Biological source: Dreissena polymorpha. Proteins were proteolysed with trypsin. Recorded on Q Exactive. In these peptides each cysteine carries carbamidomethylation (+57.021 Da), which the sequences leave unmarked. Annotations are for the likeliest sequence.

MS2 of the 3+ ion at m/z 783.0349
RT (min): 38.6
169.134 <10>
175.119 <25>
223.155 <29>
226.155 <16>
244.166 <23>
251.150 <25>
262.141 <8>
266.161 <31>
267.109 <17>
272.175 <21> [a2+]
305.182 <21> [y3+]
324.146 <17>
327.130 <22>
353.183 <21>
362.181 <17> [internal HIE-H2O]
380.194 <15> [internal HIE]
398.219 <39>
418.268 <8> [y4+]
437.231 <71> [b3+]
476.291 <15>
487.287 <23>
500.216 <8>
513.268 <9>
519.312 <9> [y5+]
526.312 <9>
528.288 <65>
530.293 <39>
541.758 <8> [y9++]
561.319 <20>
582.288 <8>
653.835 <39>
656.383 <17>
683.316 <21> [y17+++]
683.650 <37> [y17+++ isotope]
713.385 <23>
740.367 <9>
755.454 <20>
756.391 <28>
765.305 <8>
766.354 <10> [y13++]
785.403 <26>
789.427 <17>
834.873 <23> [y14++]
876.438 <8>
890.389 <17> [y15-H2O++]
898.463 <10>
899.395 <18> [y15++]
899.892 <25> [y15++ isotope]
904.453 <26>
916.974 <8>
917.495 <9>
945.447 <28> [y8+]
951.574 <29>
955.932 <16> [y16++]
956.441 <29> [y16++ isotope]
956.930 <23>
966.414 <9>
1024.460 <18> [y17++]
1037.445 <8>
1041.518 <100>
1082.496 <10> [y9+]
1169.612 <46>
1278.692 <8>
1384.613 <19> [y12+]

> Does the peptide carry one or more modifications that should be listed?
No reportable modification.

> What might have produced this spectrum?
{"IWHIEHFACAHCHETLGTK": "99%"}